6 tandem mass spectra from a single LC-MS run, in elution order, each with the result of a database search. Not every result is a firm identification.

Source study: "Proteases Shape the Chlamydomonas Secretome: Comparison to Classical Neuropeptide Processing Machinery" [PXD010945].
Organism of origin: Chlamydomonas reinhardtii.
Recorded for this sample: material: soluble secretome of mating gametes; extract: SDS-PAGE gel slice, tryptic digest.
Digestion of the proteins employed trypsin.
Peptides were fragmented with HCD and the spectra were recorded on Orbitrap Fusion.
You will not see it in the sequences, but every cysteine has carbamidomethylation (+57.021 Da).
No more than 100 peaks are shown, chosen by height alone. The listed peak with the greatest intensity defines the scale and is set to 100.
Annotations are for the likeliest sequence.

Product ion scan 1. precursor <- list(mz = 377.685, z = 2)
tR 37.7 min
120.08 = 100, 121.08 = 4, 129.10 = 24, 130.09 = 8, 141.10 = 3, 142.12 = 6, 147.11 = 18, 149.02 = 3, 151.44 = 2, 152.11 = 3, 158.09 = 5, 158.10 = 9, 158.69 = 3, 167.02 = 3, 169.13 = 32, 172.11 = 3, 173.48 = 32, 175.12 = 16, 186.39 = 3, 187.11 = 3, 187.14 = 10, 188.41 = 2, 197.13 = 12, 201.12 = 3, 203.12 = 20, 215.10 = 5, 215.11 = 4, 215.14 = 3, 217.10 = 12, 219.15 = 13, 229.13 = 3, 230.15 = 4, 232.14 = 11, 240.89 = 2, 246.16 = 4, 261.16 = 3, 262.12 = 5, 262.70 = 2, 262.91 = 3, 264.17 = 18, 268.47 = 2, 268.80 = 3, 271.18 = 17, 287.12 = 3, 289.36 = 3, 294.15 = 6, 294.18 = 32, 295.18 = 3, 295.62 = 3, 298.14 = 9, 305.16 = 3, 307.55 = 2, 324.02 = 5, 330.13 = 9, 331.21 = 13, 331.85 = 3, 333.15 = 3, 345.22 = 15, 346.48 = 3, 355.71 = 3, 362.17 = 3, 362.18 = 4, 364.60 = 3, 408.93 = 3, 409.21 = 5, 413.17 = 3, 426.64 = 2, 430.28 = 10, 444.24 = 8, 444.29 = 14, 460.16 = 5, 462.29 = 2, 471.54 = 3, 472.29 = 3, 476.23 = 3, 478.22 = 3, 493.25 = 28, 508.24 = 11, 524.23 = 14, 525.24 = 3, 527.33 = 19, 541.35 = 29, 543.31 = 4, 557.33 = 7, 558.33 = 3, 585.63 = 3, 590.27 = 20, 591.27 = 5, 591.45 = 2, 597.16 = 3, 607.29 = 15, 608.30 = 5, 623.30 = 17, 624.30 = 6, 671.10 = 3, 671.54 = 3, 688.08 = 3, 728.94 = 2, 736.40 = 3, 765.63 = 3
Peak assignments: 175.12 = y1 | 232.14 = y2 | 493.25 = y5 | 607.29 = y6 | 262.12 = b2 | 158.09 = y1-17 | 215.11 = y2-17 | 362.18 = y3-17 | 476.23 = y5-17 | 590.27 = y6-17 | 120.08 = immonium F | 121.08 = immonium F 13C | 591.27 = y6-17 13C | 608.30 = y6 13C
Peptide: FNGGFGR
Conf.: tentative

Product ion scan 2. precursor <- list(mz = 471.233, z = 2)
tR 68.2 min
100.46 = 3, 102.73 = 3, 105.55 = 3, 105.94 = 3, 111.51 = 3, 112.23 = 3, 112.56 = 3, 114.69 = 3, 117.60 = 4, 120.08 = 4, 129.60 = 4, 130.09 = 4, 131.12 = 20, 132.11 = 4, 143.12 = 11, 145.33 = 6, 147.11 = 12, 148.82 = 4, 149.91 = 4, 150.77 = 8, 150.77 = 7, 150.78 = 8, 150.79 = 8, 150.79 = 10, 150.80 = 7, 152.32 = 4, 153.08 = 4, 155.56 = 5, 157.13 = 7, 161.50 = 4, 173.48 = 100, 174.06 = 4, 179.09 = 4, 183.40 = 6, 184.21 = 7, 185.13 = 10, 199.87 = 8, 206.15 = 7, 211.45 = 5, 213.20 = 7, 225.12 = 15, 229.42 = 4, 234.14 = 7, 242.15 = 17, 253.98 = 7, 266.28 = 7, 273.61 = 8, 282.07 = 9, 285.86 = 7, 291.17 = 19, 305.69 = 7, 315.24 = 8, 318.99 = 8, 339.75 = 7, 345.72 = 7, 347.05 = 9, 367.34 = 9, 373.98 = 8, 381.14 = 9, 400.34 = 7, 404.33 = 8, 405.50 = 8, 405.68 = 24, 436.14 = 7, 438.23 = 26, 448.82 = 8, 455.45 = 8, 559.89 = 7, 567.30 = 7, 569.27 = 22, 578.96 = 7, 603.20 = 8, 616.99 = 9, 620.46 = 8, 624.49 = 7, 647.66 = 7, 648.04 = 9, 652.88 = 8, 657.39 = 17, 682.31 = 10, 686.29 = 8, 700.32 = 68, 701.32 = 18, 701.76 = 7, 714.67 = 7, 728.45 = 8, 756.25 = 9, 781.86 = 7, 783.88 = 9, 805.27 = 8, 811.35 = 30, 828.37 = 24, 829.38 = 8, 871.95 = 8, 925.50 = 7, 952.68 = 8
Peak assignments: none
Peptide: no confident match

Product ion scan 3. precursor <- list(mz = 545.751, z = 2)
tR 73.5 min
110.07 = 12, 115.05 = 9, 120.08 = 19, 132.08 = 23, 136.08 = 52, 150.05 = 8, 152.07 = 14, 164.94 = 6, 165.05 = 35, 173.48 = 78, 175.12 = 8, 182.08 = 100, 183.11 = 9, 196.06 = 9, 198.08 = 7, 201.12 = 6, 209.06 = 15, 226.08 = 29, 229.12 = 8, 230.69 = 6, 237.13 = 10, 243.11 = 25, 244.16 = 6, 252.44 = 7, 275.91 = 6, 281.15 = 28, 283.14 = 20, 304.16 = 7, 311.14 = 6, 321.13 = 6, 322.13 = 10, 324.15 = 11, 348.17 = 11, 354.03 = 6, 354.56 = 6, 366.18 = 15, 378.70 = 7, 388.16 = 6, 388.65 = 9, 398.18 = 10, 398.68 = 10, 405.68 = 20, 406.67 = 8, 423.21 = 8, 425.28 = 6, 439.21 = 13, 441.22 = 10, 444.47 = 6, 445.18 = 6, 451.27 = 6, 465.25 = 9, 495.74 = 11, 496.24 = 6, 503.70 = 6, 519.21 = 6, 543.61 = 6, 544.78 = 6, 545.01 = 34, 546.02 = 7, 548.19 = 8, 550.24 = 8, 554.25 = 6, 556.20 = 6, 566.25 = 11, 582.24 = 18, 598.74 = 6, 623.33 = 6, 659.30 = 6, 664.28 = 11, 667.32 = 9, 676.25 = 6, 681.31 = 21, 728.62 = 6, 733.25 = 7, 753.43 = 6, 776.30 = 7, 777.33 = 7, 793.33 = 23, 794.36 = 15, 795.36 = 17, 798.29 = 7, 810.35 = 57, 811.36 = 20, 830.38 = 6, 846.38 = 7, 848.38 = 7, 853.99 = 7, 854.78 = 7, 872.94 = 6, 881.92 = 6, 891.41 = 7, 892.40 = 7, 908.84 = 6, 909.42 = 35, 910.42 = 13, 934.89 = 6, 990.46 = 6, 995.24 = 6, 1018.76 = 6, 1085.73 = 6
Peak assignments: none
Peptide: no peptide assigned

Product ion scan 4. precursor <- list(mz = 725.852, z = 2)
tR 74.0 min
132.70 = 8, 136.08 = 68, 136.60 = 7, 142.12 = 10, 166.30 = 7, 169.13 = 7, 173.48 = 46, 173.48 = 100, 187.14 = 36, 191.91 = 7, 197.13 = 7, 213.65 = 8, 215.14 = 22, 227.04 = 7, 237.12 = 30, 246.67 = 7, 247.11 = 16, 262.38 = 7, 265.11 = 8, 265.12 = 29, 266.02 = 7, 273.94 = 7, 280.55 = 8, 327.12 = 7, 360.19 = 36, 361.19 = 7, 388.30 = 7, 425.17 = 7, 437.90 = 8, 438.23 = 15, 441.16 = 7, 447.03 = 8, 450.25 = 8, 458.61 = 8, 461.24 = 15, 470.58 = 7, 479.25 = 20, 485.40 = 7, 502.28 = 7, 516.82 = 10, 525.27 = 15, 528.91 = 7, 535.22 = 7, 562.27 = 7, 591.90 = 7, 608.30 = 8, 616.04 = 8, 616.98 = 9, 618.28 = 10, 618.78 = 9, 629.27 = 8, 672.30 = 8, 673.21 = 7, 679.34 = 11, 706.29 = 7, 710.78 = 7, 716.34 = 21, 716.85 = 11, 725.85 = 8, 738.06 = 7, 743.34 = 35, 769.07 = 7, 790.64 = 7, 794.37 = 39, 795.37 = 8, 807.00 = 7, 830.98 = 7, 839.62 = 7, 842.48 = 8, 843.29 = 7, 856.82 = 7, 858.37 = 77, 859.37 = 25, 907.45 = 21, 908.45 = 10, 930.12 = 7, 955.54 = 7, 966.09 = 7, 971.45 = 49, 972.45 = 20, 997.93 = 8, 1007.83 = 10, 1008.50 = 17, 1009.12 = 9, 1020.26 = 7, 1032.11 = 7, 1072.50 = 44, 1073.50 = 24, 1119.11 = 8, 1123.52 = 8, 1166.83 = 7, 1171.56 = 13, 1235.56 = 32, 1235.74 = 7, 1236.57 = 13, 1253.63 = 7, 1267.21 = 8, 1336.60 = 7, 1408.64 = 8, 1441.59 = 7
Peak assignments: none
Peptide: unassigned
A peptide near this m/z would explain some peaks: LTYTLDAM(+15.99)SGSFK (2+), giving 215.14 = b2 | 438.23 = y4 | 479.25 = b4 | 525.27 = y5 | 672.30 = y6 | 743.34 = y7 | 858.37 = y8 | 971.45 = y9 | 1072.50 = y10 | 1235.56 = y11 | 1336.60 = y12

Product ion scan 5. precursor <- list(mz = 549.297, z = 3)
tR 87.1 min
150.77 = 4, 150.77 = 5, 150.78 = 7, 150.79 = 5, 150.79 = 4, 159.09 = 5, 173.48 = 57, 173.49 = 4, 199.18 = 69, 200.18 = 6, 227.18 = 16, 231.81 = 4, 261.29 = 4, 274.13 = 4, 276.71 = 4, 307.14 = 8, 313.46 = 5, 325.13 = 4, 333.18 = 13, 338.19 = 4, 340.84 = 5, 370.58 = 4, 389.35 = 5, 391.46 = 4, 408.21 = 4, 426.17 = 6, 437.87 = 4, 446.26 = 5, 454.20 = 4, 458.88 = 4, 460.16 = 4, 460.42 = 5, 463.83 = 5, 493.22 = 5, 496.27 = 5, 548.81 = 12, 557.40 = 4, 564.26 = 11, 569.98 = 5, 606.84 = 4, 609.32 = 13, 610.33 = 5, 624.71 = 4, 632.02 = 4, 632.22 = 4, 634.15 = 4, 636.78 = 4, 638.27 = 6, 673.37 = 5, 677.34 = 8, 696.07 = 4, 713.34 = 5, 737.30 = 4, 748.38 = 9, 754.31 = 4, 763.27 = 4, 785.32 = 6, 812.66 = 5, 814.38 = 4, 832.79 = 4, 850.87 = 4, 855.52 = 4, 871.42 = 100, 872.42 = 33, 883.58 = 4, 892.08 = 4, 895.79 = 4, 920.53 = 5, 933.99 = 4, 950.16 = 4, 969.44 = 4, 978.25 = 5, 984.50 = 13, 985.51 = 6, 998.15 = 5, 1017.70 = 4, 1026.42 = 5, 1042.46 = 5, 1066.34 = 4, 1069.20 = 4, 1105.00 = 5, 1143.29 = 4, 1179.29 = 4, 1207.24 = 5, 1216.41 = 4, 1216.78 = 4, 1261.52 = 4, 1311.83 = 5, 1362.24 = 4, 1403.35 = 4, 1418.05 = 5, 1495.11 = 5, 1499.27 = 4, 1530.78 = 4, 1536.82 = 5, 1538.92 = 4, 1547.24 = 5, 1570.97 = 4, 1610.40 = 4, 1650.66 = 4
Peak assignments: none
Peptide: none found

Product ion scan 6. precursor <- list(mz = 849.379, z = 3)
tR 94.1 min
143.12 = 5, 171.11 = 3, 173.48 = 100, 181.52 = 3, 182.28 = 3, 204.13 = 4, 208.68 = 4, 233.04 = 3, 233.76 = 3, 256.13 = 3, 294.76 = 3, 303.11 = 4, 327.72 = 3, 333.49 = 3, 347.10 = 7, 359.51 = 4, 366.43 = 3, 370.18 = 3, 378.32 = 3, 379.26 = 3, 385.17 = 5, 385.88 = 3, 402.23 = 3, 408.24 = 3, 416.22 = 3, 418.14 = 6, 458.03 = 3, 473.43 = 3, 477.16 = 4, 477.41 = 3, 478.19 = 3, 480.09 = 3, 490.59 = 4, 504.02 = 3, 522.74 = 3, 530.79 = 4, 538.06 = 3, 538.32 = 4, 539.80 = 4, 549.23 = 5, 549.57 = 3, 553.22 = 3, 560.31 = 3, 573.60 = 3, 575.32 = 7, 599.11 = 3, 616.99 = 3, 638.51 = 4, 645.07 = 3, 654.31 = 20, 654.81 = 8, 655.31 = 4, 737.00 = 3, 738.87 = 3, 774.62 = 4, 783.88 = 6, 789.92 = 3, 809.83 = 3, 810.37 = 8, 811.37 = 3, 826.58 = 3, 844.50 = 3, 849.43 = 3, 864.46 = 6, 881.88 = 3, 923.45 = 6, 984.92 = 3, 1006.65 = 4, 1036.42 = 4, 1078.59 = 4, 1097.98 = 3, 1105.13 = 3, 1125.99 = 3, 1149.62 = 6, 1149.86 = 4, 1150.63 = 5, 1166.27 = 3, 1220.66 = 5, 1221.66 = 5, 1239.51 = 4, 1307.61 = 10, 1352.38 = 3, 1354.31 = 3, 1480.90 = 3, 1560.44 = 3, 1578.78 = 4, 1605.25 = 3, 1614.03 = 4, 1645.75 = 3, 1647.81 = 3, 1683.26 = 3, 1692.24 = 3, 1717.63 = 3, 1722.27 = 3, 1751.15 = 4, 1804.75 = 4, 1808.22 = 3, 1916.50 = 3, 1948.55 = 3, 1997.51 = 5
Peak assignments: none
Peptide: no confident match
A peptide near this m/z would explain some peaks: GDRPVEPITIAACGEL (2+), giving 478.19 = y4 | 549.23 = y5 | 864.46 = b8 | 1078.59 = b10 | 1149.62 = b11 | 1220.66 = b12